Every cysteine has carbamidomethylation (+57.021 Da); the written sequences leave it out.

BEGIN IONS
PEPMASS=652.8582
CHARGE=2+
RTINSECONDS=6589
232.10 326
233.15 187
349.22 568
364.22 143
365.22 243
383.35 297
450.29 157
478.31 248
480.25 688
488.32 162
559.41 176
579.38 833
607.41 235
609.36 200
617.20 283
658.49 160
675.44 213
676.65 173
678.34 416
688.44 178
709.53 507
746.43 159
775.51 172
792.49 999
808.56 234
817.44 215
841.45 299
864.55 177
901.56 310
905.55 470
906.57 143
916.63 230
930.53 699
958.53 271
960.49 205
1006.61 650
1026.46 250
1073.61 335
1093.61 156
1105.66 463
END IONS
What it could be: {"QAVTLNVVMSSR": "99%"}
Modified residues: none; Explained intensity: 48%; Neutral mass: 1303.702 Da
Peak annotations: 349.22: y3, 383.35: b4-NH3, 480.25: y4, 579.38: y5, 609.36: b6-H2O, 678.34: y6, 775.51: y7-NH3, 792.49: y7, 808.56: b8-NH3, 905.55: y8, 906.57: y8 13C, 1006.61: y9, 1105.66: y10

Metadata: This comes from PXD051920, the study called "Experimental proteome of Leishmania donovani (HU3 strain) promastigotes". The sample was prepared from Leishmania donovani. Experimental condition: strain: HU3; material: promastigote cells; time: mid-logarithmic growth phase; medium: RPMI with 10% fetal bovine serum and hemin. Enzyme: trypsin. Tandem mass spectra were obtained on LTQ Orbitrap Velos. Fragment masses are of low resolution, good to about 0.5 m/z.